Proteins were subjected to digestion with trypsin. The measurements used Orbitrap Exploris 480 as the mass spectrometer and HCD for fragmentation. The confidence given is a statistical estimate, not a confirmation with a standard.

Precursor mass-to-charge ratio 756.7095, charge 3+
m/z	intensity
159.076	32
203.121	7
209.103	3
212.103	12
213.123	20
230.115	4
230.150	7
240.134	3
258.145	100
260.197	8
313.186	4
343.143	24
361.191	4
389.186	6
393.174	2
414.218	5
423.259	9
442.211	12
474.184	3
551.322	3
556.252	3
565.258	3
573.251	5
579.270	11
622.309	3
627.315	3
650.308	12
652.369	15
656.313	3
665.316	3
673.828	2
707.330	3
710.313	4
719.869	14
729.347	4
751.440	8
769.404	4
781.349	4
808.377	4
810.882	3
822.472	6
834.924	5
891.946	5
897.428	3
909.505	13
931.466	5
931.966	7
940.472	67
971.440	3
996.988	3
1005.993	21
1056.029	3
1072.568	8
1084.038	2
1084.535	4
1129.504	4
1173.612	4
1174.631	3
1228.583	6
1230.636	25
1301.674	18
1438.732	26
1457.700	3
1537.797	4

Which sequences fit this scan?
  TGVMPNMVHAGTYSAVTQYLK [almost certain]

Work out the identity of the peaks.
159.076	b2
209.103	int HA
212.103	int PN
230.115	int TQ
230.150	a3
240.134	b3-H2O
258.145	b3
260.197	y2
343.143	int MPN
361.191	a4
389.186	b4
393.174	int TQY
423.259	y3
442.211	int VMPN
474.184	int MPNM
551.322	y4
579.270	int PNMVH
650.308	int PNMVHA
652.369	y5
719.869	y13 2+
751.440	y6
769.404	y14 2+
822.472	y7
834.924	y15 2+
891.946	y16 2+
909.505	y8
931.466	y17-H2O 2+
931.966	y17-NH3 2+
940.472	y17 2+
996.988	y18-H2O 2+
1005.993	y18 2+
1072.568	y9
1084.038	y20 2+
1084.535	y20 2+ isotope
1173.612	y10
1230.636	y11
1301.674	y12
1438.732	y13
1537.797	y14

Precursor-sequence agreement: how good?
Expected m/z 756.7099; deviation -0.5 ppm.